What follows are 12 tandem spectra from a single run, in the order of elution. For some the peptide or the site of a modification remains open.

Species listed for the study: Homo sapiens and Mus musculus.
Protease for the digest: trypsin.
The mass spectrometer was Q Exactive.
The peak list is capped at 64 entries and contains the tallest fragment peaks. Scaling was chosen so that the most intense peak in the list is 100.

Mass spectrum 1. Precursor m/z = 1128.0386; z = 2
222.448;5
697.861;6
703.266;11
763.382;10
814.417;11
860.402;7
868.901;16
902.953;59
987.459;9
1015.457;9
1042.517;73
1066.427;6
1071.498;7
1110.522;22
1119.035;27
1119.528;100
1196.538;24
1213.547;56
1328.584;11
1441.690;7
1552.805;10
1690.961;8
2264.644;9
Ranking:
#1 ILYEGTHLDPERKHN[Deamidated]GSSSN (0.85)
#2 something else (0.15)
Share of listed intensity explained: 84% | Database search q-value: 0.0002 | Species: Homo sapiens
Explained peaks: 703.266 = y7+, 763.382 = int PERKHN[Deamidated], 814.417 = b7+, 868.901 = y16++, 902.953 = b15++, 987.459 = y9+, 1042.517 = b9+, 1071.498 = y19++, 1119.035 = prec-H2O++, 1119.528 = prec-NH3++, 1196.538 = y11-NH3+, 1213.547 = y11+, 1328.584 = y12+, 1552.805 = b13+

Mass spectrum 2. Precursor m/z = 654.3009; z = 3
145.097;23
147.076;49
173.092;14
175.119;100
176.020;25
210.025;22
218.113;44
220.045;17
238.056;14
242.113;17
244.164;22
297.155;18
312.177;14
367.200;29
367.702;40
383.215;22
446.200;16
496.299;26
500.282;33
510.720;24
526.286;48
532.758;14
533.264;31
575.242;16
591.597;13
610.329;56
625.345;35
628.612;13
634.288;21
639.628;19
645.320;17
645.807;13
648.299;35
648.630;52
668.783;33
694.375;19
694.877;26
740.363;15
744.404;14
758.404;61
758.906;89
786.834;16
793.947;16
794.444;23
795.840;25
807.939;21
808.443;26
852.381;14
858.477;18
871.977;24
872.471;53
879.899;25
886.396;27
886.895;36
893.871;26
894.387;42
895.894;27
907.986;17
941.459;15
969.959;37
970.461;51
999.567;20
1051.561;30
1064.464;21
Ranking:
#1 ATSLGRPEEEEDELAHR plus a sodium ion in place of a proton (+21.982 Da), site not determined (0.90)
Species: Homo sapiens
Explained peaks: 145.097 = a2+, 173.092 = b2+, 175.119 = y1+, 242.113 = b3-H2O+, 312.177 = y2+, 383.215 = y3+, 446.200 = y7++, 496.299 = y4+, 510.720 = y8++, 575.242 = y9++, 625.345 = y5+, 648.299 = prec-H2O+++, 648.630 = prec-NH3+++, 668.783 = b12++, 740.363 = y6+, 886.396 = y15-NH3++, 886.895 = y15-NH3++ M+1, 941.459 = b9+

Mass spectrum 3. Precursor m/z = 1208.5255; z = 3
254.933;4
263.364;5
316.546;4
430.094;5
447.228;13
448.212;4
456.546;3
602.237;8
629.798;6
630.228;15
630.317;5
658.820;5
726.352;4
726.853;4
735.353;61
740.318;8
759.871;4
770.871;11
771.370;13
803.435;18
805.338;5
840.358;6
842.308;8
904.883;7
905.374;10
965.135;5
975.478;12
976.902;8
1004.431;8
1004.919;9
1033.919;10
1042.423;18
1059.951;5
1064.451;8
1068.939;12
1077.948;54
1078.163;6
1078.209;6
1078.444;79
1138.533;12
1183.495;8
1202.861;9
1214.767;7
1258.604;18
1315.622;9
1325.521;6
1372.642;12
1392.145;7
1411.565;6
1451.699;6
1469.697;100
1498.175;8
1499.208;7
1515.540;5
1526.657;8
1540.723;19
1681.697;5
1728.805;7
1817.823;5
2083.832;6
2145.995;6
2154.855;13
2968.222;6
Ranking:
#1 SSSC[Carbamidomethyl]AHPDHTKEAAEAESGMAPGGPGEGDGSLVNASR (0.90)
Share of listed intensity explained: 77% | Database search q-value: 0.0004 | Species: Homo sapiens | Cleavage: one end was not made by the enzyme
Explained peaks: 447.228 = y4+, 602.237 = a6+, 629.798 = y13++, 630.228 = b6+, 726.352 = y16-H2O++, 726.853 = y16-H2O++ M+1, 735.353 = y16++, 740.318 = b14++, 770.871 = y17++, 771.370 = y17++ M+1, 803.435 = y8+, 840.358 = b16++, 842.308 = b8+, 904.883 = b17++, 975.478 = y10+, 976.902 = b19++, 1033.919 = b20-NH3++, 1042.423 = b20++, 1064.451 = y23-NH3++, 1068.939 = b21-H2O++, 1077.948 = b21++, 1078.444 = b21++ M+1, 1183.495 = b24++, 1202.861 = prec-NH3+++, 1258.604 = y13+, 1315.622 = y14+, 1372.642 = y15+, 1451.699 = y16-H2O+, 1469.697 = y16+, 1540.723 = y17+, 1681.697 = b35++, 1728.805 = y19+, 2083.832 = b20+, 2154.855 = b21+

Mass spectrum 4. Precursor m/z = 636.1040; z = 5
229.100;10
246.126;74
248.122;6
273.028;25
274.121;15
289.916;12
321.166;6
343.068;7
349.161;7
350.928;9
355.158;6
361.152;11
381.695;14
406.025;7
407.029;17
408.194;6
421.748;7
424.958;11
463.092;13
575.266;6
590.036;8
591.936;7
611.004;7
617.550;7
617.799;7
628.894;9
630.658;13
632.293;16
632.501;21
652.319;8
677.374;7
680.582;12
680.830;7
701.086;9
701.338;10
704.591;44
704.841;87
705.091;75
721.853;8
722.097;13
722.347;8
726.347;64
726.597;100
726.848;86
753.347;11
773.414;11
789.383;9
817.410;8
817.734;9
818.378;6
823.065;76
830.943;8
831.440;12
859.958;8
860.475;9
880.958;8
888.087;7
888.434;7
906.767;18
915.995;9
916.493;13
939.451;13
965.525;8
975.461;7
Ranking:
#1 C[Carbamidomethyl]LSPGGHPTYRPAYLLENEEEERNSRT picked at isotope +1 (0.90)
Share of listed intensity explained: 23% | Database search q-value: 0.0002 | Species: Homo sapiens
Explained peaks: 246.126 = a2+, 274.121 = b2+, 349.161 = int PGGH, 355.158 = b7++, 361.152 = b3+, 381.695 = y6++, 575.266 = y9++, 632.501 = prec-NH3^5, 753.347 = y12++, 823.065 = y20+++, 906.767 = y23+++, 975.461 = y16++

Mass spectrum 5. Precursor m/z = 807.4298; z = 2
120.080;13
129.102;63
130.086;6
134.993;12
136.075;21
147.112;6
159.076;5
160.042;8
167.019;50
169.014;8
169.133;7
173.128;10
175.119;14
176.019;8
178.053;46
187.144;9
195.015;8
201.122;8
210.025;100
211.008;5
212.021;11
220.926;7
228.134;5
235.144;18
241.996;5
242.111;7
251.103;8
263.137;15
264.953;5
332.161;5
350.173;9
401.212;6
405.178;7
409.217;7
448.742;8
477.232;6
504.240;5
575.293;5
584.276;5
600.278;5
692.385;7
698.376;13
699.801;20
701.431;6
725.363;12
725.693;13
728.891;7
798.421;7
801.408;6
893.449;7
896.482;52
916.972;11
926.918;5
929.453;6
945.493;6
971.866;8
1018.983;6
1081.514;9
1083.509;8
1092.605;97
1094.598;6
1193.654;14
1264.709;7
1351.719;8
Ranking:
#1 VYSATPVPTPSLPER (0.99)
Share of listed intensity explained: 33% | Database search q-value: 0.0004 | Species: Homo sapiens | Cleavage: one end was not made by the enzyme
Explained peaks: 136.075 = imm. Y, 175.119 = y1+, 235.144 = a2+, 263.137 = b2+, 332.161 = b3-H2O+, 350.173 = b3+, 401.212 = y3+, 448.742 = y8++, 504.240 = b5-H2O+, 698.376 = y6+, 798.421 = prec-H2O++, 896.482 = y8+, 1092.605 = y10+, 1193.654 = y11+, 1264.709 = y12+, 1351.719 = y13+

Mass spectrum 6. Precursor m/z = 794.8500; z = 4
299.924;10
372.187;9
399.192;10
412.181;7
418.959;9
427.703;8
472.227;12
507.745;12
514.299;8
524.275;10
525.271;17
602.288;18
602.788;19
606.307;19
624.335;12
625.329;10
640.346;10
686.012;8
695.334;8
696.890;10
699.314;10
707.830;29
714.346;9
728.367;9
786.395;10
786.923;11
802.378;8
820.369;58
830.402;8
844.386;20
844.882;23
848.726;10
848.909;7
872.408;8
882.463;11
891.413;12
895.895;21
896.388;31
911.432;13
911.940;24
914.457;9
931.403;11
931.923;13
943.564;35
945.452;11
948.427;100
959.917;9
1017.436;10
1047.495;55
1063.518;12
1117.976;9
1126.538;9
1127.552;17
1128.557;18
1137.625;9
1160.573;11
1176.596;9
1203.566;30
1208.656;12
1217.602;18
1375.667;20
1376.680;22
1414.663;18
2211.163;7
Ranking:
#1 TPGAATASASGAAEDGACGCLPNPGTFEECHRK (0.90)
Share of listed intensity explained: 38% | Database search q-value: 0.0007 | Species: Homo sapiens
Explained peaks: 472.227 = y12+++, 525.271 = y4-H2O+, 602.288 = y10++, 602.788 = y10++ M+1, 699.314 = y12-NH3++, 707.830 = y12++, 728.367 = b9+, 844.386 = y15++, 844.882 = y15++ M+1, 872.408 = b11+, 895.895 = y16++, 896.388 = y16++ M+1, 931.403 = y17++, 948.427 = y7+, 959.917 = y18++, 1017.436 = y19++, 1203.566 = y10+, 1414.663 = y12+

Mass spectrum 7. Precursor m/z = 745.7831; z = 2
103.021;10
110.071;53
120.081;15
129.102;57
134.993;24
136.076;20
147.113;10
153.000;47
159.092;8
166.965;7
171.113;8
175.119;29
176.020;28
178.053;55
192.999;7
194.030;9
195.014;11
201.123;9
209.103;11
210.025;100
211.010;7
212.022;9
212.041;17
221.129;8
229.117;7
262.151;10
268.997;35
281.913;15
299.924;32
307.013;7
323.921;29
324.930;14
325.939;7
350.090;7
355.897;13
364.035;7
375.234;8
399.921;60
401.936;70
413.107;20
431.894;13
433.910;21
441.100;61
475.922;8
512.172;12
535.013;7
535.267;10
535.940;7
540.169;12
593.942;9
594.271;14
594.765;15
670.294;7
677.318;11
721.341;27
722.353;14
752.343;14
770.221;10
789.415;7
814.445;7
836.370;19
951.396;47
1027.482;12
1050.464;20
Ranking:
#1 C[Pyro-carbamidomethyl]C[Carbamidomethyl]HVDDWC[Carbamidomethyl]LSR (0.90)
Share of listed intensity explained: 28% | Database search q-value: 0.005 | Species: Homo sapiens
Explained peaks: 110.071 = imm. H, 159.092 = imm. W, 175.119 = y1+, 262.151 = y2+, 375.234 = y3+, 413.107 = a3+, 441.100 = b3+, 512.172 = a4+, 535.267 = y4+, 540.169 = b4+, 594.271 = y9++, 721.341 = y5+, 770.221 = b6+, 836.370 = y6+, 951.396 = y7+, 1050.464 = y8+

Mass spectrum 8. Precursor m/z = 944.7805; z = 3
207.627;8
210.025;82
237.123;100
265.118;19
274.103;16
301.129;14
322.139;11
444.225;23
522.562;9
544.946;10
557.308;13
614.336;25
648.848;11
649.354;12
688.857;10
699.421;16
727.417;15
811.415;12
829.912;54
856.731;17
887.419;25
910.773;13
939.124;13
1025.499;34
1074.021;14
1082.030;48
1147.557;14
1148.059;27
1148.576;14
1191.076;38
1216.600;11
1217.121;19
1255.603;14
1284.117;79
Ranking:
#1 TYGESMLYLDGQRHFNSMSGPATLR picked at isotope +1 (0.90)
Share of listed intensity explained: 57% | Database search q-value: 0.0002 | Species: Homo sapiens
Explained peaks: 237.123 = a2+, 265.118 = b2+, 274.103 = int GES, 322.139 = b3+, 829.912 = y15++, 887.419 = y16++, 1025.499 = y18++, 1082.030 = y19++, 1147.557 = y20++, 1148.059 = y20++ M+1, 1191.076 = y21++, 1255.603 = y22++, 1284.117 = y23++

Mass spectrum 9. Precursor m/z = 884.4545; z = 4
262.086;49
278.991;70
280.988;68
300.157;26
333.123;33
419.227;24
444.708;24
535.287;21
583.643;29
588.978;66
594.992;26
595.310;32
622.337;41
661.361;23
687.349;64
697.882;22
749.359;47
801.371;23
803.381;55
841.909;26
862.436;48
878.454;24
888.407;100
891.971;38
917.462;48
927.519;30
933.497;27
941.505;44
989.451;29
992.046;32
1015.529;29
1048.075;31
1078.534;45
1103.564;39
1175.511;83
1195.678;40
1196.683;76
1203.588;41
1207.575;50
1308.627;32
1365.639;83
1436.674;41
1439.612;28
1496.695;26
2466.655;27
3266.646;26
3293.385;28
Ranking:
#1 QIGKQEGGPFKAPTIETVVLYTGETPSEQDQGK picked at isotope +2 (0.60)
#2 something else (0.40)
Explained peaks: 444.708 = y8++, 594.992 = b17+++, 661.361 = b13-NH3++, 878.454 = b9-NH3+, 888.407 = y8+, 891.971 = b17++, 917.462 = y17-H2O++, 941.505 = b18++, 989.451 = y9+, 1175.511 = y11+, 1439.612 = y13+

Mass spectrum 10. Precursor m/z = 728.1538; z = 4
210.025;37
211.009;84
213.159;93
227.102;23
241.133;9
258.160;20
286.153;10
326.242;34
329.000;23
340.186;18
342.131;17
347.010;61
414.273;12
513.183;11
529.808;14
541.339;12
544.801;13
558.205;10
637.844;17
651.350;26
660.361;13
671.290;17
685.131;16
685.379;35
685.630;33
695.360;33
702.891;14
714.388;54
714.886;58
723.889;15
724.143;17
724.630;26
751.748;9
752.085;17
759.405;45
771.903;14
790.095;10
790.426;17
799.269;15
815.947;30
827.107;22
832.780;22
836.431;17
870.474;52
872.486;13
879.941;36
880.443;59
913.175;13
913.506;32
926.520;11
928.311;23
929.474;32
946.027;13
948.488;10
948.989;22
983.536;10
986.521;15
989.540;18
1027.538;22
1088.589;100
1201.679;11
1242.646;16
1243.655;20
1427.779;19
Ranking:
#1 ARDPGARVLIVSEDPELPYMRPPLSK picked at isotope +3 (0.90)
Share of listed intensity explained: 26% | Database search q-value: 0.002
Explained peaks: 541.339 = y5+, 544.801 = y9++, 714.388 = y12++, 714.886 = y12++ M+1, 771.903 = y13++, 836.431 = y14++, 879.941 = y15++, 880.443 = y15++ M+1, 929.474 = y16++, 1088.589 = y9+, 1201.679 = y10+, 1427.779 = y12+

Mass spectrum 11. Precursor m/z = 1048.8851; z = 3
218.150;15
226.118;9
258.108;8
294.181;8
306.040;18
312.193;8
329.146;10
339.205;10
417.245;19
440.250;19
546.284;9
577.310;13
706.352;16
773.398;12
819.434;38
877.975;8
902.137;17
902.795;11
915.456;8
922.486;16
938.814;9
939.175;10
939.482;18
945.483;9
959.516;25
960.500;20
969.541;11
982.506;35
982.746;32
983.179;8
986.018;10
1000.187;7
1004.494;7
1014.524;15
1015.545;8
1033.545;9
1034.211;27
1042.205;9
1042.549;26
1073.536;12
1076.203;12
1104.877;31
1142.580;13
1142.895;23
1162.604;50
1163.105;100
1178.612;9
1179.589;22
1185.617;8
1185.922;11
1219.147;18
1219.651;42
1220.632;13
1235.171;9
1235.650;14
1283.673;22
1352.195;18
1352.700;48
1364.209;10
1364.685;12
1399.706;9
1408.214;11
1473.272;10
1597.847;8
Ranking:
#1 TPLQHELPAWSERPPTFGTPLLQEAQAK picked at isotope +2 (0.90)
Share of listed intensity explained: 49% | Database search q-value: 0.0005 | Species: Homo sapiens
Explained peaks: 218.150 = y2+, 294.181 = b3-H2O+, 312.193 = b3+, 329.146 = int QEA, 339.205 = int PLQ, 417.245 = y4+, 440.250 = b4+, 546.284 = y5+, 577.310 = b5+, 706.352 = b6+, 773.398 = b13++, 819.434 = b7+, 1042.205 = prec-H2O+++, 1042.549 = prec-NH3+++, 1073.536 = b19++, 1162.604 = y21++, 1163.105 = y21++ M+1, 1178.612 = b21++, 1219.147 = y22++, 1219.651 = y22++ M+1, 1283.673 = y23++, 1352.195 = y24++, 1352.700 = y24++ M+1, 1597.847 = y15+

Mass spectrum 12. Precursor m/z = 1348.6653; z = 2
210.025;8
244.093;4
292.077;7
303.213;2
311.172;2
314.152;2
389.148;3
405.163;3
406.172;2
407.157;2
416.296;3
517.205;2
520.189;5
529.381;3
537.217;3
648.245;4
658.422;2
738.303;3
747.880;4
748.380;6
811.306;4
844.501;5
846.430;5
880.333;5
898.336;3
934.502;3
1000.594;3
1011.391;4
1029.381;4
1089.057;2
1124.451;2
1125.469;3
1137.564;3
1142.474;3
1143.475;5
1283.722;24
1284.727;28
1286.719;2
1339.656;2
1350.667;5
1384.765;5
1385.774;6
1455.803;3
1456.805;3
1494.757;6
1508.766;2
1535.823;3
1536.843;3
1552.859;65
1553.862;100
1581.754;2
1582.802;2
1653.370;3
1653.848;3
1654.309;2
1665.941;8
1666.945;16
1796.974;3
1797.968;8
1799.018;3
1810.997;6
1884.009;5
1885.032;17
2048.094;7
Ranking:
#1 MC[Carbamidomethyl]LDQYSMLPATPWGVWEIIKR picked at isotope +2 (0.99)
Share of listed intensity explained: 75% | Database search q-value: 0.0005
Explained peaks: 292.077 = b2+, 303.213 = y2+, 389.148 = int C[Carbamidomethyl]LD, 405.163 = b3+, 407.157 = int DQY, 416.296 = y3+, 517.205 = int C[Carbamidomethyl]LDQ, 520.189 = b4+, 529.381 = y4+, 648.245 = b5+, 658.422 = y5+, 811.306 = b6+, 844.501 = y6+, 880.333 = b7-H2O+, 898.336 = b7+, 1000.594 = y8+, 1029.381 = b8+, 1124.451 = b9-H2O+, 1142.474 = b9+, 1143.475 = b9+ M+1, 1283.722 = y10+, 1284.727 = y10+ M+1, 1384.765 = y11+, 1385.774 = y11+ M+1, 1455.803 = y12+, 1456.805 = y12+ M+1, 1535.823 = y13-NH3+, 1552.859 = y13+, 1553.862 = y13+ M+1, 1665.941 = y14+, 1666.945 = y14+ M+1, 1796.974 = y15+, 1797.968 = y15+ M+1, 1884.009 = y16+